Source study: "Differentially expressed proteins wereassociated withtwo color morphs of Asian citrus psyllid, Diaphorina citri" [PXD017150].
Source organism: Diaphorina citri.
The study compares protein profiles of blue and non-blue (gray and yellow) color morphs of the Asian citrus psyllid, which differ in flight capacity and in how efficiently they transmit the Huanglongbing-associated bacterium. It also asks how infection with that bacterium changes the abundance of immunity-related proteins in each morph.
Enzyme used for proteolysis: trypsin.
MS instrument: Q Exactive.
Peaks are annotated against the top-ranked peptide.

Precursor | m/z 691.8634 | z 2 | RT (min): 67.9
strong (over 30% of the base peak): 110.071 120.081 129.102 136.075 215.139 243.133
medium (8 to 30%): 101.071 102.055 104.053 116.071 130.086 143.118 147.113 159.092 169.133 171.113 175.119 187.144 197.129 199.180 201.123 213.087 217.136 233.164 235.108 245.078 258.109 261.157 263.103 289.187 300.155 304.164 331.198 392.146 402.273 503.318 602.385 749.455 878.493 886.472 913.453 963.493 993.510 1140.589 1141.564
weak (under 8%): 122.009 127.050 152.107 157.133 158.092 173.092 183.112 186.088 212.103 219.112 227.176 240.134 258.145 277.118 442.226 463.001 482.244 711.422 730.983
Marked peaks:
mz,ion
120.08,imm F
215.14,a2
129.10,y1-H2O
243.13,b2
147.11,y1
1140.59,y10
102.06,imm E
201.12,y2-NH3
503.32,y5
993.51,y9
392.15,internal EFD
289.19,y3
749.46,y7
878.49,y8
602.39,y6
130.09,y1-NH3
402.27,y4
Shortlist:
1. LEFDEFVTLAAK (prob. 0.99)
Modified residues: none
Chemical formula: C65H99N13O20
Calculated mass: 1381.7129 Da
Precursor mass error: -0.5 ppm
Backbone bonds with an ion: 9 of 11
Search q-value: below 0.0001
Species: Diaphorina citri
Measured neutral mass: 1381.712 Da
Residues the ladder does not order: L1-E2